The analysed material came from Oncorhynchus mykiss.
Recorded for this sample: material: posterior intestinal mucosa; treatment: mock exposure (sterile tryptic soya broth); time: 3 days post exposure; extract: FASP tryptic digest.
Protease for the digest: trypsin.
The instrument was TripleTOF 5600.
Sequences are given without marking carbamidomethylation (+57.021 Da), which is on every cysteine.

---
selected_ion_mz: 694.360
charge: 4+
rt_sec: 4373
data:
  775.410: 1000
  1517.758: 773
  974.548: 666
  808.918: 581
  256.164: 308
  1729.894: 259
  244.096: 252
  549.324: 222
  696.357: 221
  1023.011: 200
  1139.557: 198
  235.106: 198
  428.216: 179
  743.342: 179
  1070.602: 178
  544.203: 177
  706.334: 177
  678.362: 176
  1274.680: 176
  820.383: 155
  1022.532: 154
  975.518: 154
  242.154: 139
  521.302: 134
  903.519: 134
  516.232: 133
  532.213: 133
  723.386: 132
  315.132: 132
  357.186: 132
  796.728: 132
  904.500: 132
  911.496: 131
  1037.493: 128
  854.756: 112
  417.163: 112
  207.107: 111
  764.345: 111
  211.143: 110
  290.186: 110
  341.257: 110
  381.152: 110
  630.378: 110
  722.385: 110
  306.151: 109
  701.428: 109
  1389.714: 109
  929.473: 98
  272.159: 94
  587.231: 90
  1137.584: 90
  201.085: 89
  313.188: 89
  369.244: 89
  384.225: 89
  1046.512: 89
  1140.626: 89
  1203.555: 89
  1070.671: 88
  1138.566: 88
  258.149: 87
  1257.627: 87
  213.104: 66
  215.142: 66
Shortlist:
1) IAALQSFADQLVGADHYAKPEIFNR (99%)
Formula: C126H192N34O37; Intensity explained: 56%; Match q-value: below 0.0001; Observed mass: 2773.411 Da; Residues whose order the peaks leave open: I1-A3, S6-F7, A8-D9, G13-A14, I22-R25
Peaks accounted for: 775.410 y_6, 1517.758 y_13, 974.548 y_8, 808.918 y_14^2+, 256.164 b_3, 1729.894 y_15, 244.096 int. DQ, 549.324 y_4, 1139.557 y_20^2+, 428.216 int. ADQL, 678.362 y_5, 1274.680 y_10, 1022.532 y_18^2+, 903.519 y_7, 315.132 int. ADQ, 341.257 a_4, 381.152 int. GADH, 1389.714 y_11, 929.473 y_16^2+, 1137.584 y_9, 313.188 int. ALQ, 369.244 b_4, 384.225 int. AALQ, 1140.626 b_11-18, 1257.627 y_10-17